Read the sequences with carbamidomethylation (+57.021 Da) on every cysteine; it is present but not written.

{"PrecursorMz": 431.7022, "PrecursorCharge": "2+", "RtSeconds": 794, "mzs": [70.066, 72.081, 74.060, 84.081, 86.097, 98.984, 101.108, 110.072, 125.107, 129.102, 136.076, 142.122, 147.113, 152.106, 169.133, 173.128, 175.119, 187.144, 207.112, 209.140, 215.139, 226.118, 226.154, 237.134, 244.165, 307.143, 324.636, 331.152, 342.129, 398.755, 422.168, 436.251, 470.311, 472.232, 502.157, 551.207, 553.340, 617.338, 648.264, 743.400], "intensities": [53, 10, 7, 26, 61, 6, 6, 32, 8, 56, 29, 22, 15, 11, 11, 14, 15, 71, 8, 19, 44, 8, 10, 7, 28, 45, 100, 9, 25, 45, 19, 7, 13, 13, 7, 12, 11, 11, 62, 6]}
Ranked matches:
  LTPEDCK | 99%
Mods: only the fixed ones | Molecular formula: C35H59N9O14S | Theoretical neutral mass: 861.3902 Da | Precursor error: -0.4 ppm | Share of listed intensity explained: 63% | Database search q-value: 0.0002 | Source protein: Small ribosomal subunit protein uS15 (A0A7M7PYN0)
Peak identities:
m/z 147.11: y1
m/z 307.14: y2
m/z 422.17: y3
m/z 551.21: y4
m/z 648.26: y5
m/z 324.64: y5++
m/z 215.14: b2
m/z 129.10: y1-H2O
m/z 187.14: a2
m/z 342.13: int. PED
m/z 502.16: int. PEDC
m/z 70.07: Imm-P
m/z 74.06: Imm-T
m/z 84.08: Imm-K-NH3
m/z 86.10: Imm-L/I
m/z 101.11: Imm-K

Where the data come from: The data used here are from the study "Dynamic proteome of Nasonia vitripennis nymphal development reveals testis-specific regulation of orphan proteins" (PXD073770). In terms of species, the sample is from Nasonia vitripennis. Proteolysis: trypsin. Acquisition was done on Q Exactive HF.